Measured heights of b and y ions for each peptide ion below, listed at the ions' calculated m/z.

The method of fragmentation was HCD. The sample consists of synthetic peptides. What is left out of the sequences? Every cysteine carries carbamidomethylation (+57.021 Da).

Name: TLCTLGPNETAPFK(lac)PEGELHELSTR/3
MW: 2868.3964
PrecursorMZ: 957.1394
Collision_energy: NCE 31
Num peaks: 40
175.119 14 y(1)
215.139 18 b(2)
276.167 2 y(2)
363.199 8 y(3)
371.696 1 y(6)(2+)
375.170 1 b(3)
476.283 6 y(4)
521.270 4 y(9)(2+)
585.791 1 y(10)(2+)
589.301 1 b(5)
605.325 12 y(5)
634.318 25 y(11)(2+)
646.323 1 b(6)
734.376 9 y(12)(2+)
743.376 2 b(7)
801.895 3 b(14)(2+)
855.468 5 y(7)
856.436 45 y(14)(2+)
891.955 12 y(15)(2+)
914.943 4 b(16)(2+)
942.479 1 y(16)(2+)
984.511 2 y(8)
1007.000 2 y(17)(2+)
1041.532 5 y(9)
1064.021 3 y(18)(2+)
1087.509 1 b(10)
1112.548 4 y(19)(2+)
1133.046 1 b(20)(2+)
1141.058 30 y(20)(2+)
1170.575 2 y(10)
1197.600 8 y(21)(2+)
1248.124 4 y(22)(2+)
1254.110 1 b(22)(2+)
1255.599 1 b(12)
1267.628 100 y(11)
1467.744 3 y(12)
1614.812 1 y(13)
1711.865 31 y(14)
1782.902 7 y(15)
1883.950 2 y(16)

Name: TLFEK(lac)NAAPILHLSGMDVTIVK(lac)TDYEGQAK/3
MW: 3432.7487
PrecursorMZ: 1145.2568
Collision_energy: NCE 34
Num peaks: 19
147.113 20 y(1)
215.139 100 b(2)
218.150 29 y(2)
362.207 34 b(3)
403.230 65 y(4)
491.250 17 b(4)
532.273 47 y(5)
695.336 51 y(6)
805.409 8 b(6)
810.363 41 y(7)
876.446 14 b(7)
911.411 77 y(8)
947.483 11 b(8)
1111.527 85 y(9)
1210.595 78 y(10)
1244.144 15 y(22)(2+)
1323.679 25 y(11)
1424.727 33 y(12)
1913.916 11 y(17)

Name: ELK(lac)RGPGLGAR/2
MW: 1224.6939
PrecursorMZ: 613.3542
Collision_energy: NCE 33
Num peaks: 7
175.119 100 y(1)
243.134 32 b(2)
246.156 3 y(2)
303.178 81 y(3)
443.250 8 b(3)
656.373 4 b(5)
753.425 22 b(6)

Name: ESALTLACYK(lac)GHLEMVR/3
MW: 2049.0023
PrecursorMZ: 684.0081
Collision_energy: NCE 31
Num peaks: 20
175.119 64 y(1)
203.118 2 y(3)(2+)
217.082 19 b(2)
274.187 18 y(2)
288.119 65 b(3)
392.710 9 y(6)(2+)
405.228 15 y(3)
421.221 2 y(7)(2+)
502.251 1 b(5)
521.279 12 y(8)(2+)
534.270 27 y(4)
602.811 19 y(9)(2+)
647.354 18 y(5)
686.372 2 b(7)
702.335 2 b(12)(2+)
784.413 15 y(6)
841.435 100 y(7)
888.918 3 b(15)(2+)
1041.551 29 y(8)
1204.614 22 y(9)

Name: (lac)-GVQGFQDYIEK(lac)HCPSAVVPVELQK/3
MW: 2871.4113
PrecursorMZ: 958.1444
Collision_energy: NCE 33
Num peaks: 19
147.113 23 y(1)
229.118 60 b(2)
259.153 3 y(4)(2+)
275.171 14 y(2)
357.177 35 b(3)
357.213 3 y(6)(2+)
388.255 14 y(3)
414.198 69 b(4)
456.282 5 y(8)(2+)
517.298 18 y(4)
561.267 9 b(5)
713.419 100 y(6)
804.352 5 b(7)
812.488 22 y(7)
911.556 9 y(8)
982.593 8 y(9)
1080.500 8 b(9)
1166.678 33 y(11)
1372.192 5 y(23)(2+)

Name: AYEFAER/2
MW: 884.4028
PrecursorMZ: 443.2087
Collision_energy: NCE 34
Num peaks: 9
175.119 38 y(1)
235.108 19 b(2)
261.637 1 y(4)(2+)
304.162 8 y(2)
364.150 2 b(3)
375.199 22 y(3)
522.267 71 y(4)
651.310 100 y(5)
814.373 12 y(6)

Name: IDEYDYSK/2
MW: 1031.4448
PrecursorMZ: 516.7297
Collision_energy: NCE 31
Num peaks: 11
147.113 27 y(1)
229.118 48 b(2)
234.145 29 y(2)
256.621 1 y(4)(2+)
358.161 6 b(3)
397.208 40 y(3)
512.235 22 y(4)
636.251 5 b(5)
675.298 33 y(5)
804.341 50 y(6)
919.368 100 y(7)

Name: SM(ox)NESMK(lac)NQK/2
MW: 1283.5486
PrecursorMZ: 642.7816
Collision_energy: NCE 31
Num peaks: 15
147.113 80 y(1)
235.075 69 b(2)
275.171 28 y(2)
349.118 33 b(3)
389.214 51 y(3)
478.160 34 b(4)
589.330 66 y(4)
599.266 11 y(9)(2+)
696.233 12 b(6)
720.371 46 y(5)
807.403 100 y(6)
936.445 55 y(7)
1050.488 90 y(8)
1138.450 4 b(9)
1197.524 8 y(9)

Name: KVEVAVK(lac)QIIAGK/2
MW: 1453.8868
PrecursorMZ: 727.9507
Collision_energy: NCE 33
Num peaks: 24
147.113 100 y(1)
204.134 85 y(2)
228.171 19 b(2)
275.171 84 y(3)
315.203 66 y(6)(2+)
357.213 27 b(3)
388.255 58 y(4)
413.755 14 b(7)(2+)
456.282 19 b(4)
477.785 16 b(8)(2+)
501.340 18 y(5)
527.319 17 b(5)
626.387 34 b(6)
629.398 18 y(6)
826.503 12 b(7)
829.514 56 y(7)
928.583 51 y(8)
954.562 48 b(8)
999.620 73 y(9)
1067.646 42 b(9)
1098.688 57 y(10)
1180.730 32 b(10)
1227.731 91 y(11)
1326.799 32 y(12)

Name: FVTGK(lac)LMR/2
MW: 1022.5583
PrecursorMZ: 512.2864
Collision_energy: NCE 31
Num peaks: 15
175.119 20 y(1)
247.144 21 b(2)
306.159 7 y(2)
310.183 3 y(4)(2+)
338.694 1 y(5)(2+)
348.192 3 b(3)
389.218 7 y(6)(2+)
405.213 2 b(4)
419.243 9 y(3)
619.360 7 y(4)
676.381 19 y(5)
718.413 1 b(6)
777.429 100 y(6)
849.454 1 b(7)
876.497 7 y(7)

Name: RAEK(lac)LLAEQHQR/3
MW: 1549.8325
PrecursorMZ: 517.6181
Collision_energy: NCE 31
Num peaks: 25
175.119 90 y(1)
220.622 14 y(3)(2+)
279.156 50 b(4)(2+)
284.651 15 y(4)(2+)
303.178 25 y(2)
335.698 16 b(5)(2+)
349.172 12 y(5)(2+)
384.691 17 y(6)(2+)
392.240 2 b(6)(2+)
427.758 5 b(7)(2+)
440.236 48 y(3)
441.233 30 y(7)(2+)
556.309 2 b(9)(2+)
557.304 59 b(4)
568.295 36 y(4)
670.388 95 b(5)
688.868 7 b(11)(2+)
697.338 58 y(5)
768.375 100 y(6)
783.472 36 b(6)
854.509 13 b(7)
881.459 37 y(7)
983.552 20 b(8)
1111.611 9 b(9)
1194.659 1 y(9)

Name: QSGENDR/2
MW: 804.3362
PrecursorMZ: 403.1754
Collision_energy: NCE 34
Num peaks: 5
175.119 96 y(1)
295.630 34 y(5)(2+)
339.146 100 y(6)(2+)
590.253 4 y(5)
677.285 3 y(6)